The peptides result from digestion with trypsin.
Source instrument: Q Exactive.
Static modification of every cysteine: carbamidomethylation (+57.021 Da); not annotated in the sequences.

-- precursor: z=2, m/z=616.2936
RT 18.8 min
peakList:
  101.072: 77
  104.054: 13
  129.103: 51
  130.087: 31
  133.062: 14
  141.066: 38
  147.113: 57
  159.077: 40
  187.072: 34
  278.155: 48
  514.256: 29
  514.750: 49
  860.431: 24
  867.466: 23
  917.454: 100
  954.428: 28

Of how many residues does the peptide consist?
Its length is 11 residues.

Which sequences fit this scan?
ADQGAERPEMK (0.99)

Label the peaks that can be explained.
101.072 -> imm. Q, 104.054 -> imm. M, 129.103 -> y1-H2O, 130.087 -> y1-NH3, 147.113 -> y1, 159.077 -> a2, 187.072 -> b2, 278.155 -> y2, 514.256 -> y9-H2O 2+, 514.750 -> y9-NH3 2+, 860.431 -> y7, 917.454 -> y8, 954.428 -> b9

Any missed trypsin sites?
No site was missed.

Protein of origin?
Complement factor I (CFI, A0A9L0RE17), residues 381 to 391.

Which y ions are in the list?
y1, y2, y7 and y8.

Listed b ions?
b2 and b9.